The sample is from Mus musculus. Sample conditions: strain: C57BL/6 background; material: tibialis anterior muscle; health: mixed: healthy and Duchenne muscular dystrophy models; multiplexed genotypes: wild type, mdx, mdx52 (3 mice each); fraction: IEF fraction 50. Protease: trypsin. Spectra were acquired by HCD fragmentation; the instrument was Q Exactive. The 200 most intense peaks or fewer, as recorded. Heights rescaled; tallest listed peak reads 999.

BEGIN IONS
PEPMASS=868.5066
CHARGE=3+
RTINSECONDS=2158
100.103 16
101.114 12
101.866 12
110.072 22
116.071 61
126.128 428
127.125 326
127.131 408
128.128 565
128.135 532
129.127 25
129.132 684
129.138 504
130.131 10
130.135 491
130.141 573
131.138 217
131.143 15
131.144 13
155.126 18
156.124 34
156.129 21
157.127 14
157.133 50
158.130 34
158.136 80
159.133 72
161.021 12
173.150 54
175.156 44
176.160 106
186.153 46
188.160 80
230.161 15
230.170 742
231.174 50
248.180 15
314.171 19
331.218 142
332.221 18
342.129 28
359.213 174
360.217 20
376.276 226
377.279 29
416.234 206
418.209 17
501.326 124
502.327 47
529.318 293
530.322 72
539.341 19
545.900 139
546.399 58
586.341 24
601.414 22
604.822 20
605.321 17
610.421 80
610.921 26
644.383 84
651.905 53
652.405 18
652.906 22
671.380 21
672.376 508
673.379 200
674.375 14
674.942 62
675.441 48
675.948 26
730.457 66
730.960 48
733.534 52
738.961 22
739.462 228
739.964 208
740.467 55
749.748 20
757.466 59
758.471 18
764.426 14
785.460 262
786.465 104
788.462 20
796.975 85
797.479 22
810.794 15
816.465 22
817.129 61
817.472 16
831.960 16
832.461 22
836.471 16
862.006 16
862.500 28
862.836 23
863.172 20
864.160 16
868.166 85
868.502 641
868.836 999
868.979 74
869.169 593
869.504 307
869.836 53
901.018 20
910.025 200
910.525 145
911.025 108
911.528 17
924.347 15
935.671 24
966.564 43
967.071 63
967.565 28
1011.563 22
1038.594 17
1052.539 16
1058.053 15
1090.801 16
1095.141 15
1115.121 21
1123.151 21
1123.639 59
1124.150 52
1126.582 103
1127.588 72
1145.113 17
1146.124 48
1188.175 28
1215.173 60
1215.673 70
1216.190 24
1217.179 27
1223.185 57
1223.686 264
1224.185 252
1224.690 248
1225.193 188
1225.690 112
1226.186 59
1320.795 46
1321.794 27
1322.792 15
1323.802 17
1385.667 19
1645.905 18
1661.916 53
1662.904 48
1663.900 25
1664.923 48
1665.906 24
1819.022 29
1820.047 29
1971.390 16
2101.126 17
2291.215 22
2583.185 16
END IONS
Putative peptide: [TMT6plex]-EGLE[Methyl]LPEDEEEK[TMT6plex]K[TMT6plex]K[TMT6plex] (prob. 90%)
Formula: C104[13C]16H199N21[15N]4O37
Calculated monoisotopic mass: 2602.4877 Da
Error: +3.9 ppm
Intensity explained: 78%
Marked peaks: y1+ at 376.276 | y2+ at 733.534 | y3+ at 1090.801 | y3++ at 545.900 | y4++ at 610.421 | y5++ at 674.942 | y6++ at 739.462 | y7++ at 796.975 | y9++ at 910.025 | y10++ at 966.564 | y13++ at 1123.151 | b1+ at 359.213 | b2+ at 416.234 | b3+ at 529.318 | b4+ at 672.376 | b5+ at 785.460 | b7+ at 1011.563 | b8+ at 1126.582 | y4-H2O++ at 601.414 | y6-H2O++ at 730.457 | y7-NH3++ at 788.462 | y9-H2O++ at 901.018 | a1+ at 331.218 | a3+ at 501.326 | a4+ at 644.383 | a5+ at 757.466 | prec-H2O+++ at 862.500 | prec+++ at 868.502 | int(GLE[Methyl]) at 314.171 | int(PED) at 342.129 | whole tag at 230.170 | reporter at 126.128 | reporter at 127.125 | reporter at 127.131 | reporter at 128.128 | reporter at 128.135 | reporter at 129.127 | reporter at 129.132 | reporter at 129.138 | reporter at 130.131 | reporter at 130.135 | reporter at 130.141 | reporter at 131.138 | reporter at 131.143 | reporter at 131.144 | whole tag isotope at 231.174 | a1+ isotope at 332.221 | b1+ isotope at 360.217 | y1+ isotope at 377.279 | a3+ isotope at 502.327 | b3+ isotope at 530.322 | y3++ isotope at 546.399 | y4++ isotope at 610.921 | b4+ isotope at 673.379 | y5++ isotope at 675.441 | y5++ 2nd isotope at 675.948 | y6-H2O++ isotope at 730.960 | y6++ isotope at 739.964 | y6++ 2nd isotope at 740.467 | a5+ isotope at 758.471 | b5+ isotope at 786.465 | y7++ isotope at 797.479 | prec-H2O+++ isotope at 862.836 | prec-H2O+++ 2nd isotope at 863.172 | prec+++ isotope at 868.836 | prec+++ 2nd isotope at 869.169 | prec+++ 3rd isotope at 869.504 | y9++ isotope at 910.525 | y9++ 2nd isotope at 911.025 | y9++ 3rd isotope at 911.528 | y10++ isotope at 967.071 | y10++ 2nd isotope at 967.565 | b8+ isotope at 1127.588